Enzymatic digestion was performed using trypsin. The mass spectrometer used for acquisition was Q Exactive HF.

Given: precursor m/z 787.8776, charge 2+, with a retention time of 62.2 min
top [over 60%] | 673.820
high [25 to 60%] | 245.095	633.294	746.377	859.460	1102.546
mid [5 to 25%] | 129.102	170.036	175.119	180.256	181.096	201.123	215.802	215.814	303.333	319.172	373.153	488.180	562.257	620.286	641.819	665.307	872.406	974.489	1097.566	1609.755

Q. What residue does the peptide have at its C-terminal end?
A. Arginine (R).

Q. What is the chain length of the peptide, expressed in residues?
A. 14 residues.

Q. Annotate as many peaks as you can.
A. 175.12 is y1 +R; 319.17 is y3 +GS; 562.26 is y5 +NE; 633.29 is y6 +A; 746.38 is y7 +I; 859.46 is y8 +I; 974.49 is y9 +D; 1102.55 is y10 +Q; 673.82 is y12++ +PM(ox); 641.82 is y12-CH4SO++; 665.31 is y12-NH3++; 201.12 is a2; 245.10 is internal PM(ox); 373.15 is internal PM(ox)Q; 488.18 is internal DPM(ox)Q

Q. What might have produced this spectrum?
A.
  IDPM(ox)QDIIANEGSR - good
  IDP(ox)MQDIIANEGSR - speculative
These differ only in where the modification sits.

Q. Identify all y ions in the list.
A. y1, y3, y5, y6, y7, y8, y9, y10 and y12.

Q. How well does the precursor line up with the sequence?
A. The m/z should be 787.8776 in theory, so the error is 0.0 ppm.

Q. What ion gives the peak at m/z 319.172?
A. The annotation at m/z 319.172 is y3, which stands for the last 3 residues (GSR), charge 1+.